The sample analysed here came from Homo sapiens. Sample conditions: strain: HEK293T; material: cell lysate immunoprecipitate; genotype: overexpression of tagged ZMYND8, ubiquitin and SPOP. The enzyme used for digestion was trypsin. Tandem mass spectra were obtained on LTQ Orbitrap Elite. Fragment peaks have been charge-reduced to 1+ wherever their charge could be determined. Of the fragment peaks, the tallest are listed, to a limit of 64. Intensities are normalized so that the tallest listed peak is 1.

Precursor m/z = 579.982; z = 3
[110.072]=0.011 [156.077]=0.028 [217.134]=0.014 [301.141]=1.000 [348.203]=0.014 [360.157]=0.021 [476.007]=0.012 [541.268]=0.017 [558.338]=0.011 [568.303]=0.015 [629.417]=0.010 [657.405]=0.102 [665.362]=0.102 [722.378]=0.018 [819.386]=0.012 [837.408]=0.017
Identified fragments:
y1 156.08
y5 568.30
y6 665.36
y7 722.38
y8 837.41
y10^2 541.27
b3 348.20
b5 558.34
b6 657.41
y8-H2O 819.39
int. PFD 360.16
H immonium 110.07
Best hit: IPHPLVPFDGPGLELH
Confidence: almost certain
Modified residues: none
Formula: C83H124N20O21
Theoretical neutral mass: 1736.9250 Da
Share of listed intensity explained: 26%
Bond coverage: 8 of 15
Protein match: PHD finger protein 3 (PHF3, Q92576)
Position in protein: 1322-1337
Taxon: Homo sapiens
Precursor neutral mass: 1736.924 Da
Stretches of unproven order: I1-H3, P4-L5, P7-F8, G12-L15